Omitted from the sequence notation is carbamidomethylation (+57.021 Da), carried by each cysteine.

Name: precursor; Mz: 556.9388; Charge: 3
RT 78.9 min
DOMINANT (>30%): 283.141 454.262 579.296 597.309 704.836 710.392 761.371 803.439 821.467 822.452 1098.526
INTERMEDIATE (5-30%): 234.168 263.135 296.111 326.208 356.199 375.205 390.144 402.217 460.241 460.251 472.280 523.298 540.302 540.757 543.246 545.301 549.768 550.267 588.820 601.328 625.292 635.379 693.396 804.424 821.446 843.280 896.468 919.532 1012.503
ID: FLYFSN[Deamidated]WLHGDLR (95%)
Modified residues: deamidation on N6 | Chemical formula: C81H109N19O20 | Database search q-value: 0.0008 | Protein match: Methanethiol oxidase (SELENBP1, Q13228)
Peak identities:
* 460.251 = y4
* 540.757 = y9-H2O 2+
* 549.768 = y9 2+
* 550.267 = y9 2+ 13C
* 579.296 = y5-H2O
* 597.309 = y5
* 625.292 = b10-NH3 2+
* 704.836 = y11 2+
* 710.392 = y6
* 761.371 = y12 2+
* 896.468 = y7
* 1098.526 = y9

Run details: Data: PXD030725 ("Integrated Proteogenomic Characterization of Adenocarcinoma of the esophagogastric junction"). In terms of species, the sample is from Homo sapiens. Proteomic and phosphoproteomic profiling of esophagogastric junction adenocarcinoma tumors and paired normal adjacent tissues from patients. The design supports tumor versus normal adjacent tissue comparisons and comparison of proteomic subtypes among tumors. Conditions of this sample: material: esophagogastric junction tissue. Protease: trypsin. Run on autoflex.